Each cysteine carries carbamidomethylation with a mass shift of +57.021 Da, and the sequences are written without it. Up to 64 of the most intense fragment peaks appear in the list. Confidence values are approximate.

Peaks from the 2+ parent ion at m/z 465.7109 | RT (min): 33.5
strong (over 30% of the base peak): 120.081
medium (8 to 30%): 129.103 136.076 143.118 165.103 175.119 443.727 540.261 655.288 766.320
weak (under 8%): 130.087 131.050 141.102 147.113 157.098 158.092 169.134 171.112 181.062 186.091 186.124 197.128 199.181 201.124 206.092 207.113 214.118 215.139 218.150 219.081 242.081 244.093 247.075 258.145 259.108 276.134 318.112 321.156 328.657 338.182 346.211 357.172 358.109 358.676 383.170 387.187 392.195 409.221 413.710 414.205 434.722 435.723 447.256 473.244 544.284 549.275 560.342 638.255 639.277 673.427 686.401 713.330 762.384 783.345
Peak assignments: 175.119 is y1+ +R; 338.182 is y2+ +Y; 409.221 is y3+ +A; 540.261 is y4+ +M; 655.288 is y5+ +D; 783.345 is y6+ +Q; 276.134 is b2+ +FQ; 158.092 is y1-NH3+; 321.156 is y2-NH3+; 392.195 is y3-NH3+; 638.255 is y5-NH3+; 766.320 is y6-NH3+; 383.170 is y6-H2O++; 259.108 is b2-NH3+; 219.081 is int(DM-CO); 244.093 is int(QD); 247.075 is int(DM); 318.112 is int(DMA); 120.081 is immonium F; 136.076 is immonium Y
Top candidate: FQDMAYR, confident, 99%
PTMs: none
Calculated monoisotopic mass: 929.4065 Da
Matched intensity: 59%
Bonds covered: 6 of 6
Order taken from the database: none

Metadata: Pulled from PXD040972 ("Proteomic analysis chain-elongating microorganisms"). A chain-elongating enrichment culture dominated by Clostridium kluyveri was grown in batch bioreactors with ethanol as the only substrate (or with added acetate or butyrate) to test whether the catabolic stoichiometry shifts, for example to direct ethanol-to-hexanoate conversion. Whole-cell shotgun proteomics compared biomass from the inoculum with samples taken at the start of later metabolic phases of the ethanol-only batch, each injected in technical replicate. Sample details: organism: Clostridium kluyveri-dominated enrichment culture; material: cell pellet; medium: mineral medium. Proteolytic enzyme: trypsin. Recorded with HCD fragmentation (instrument: Q Exactive).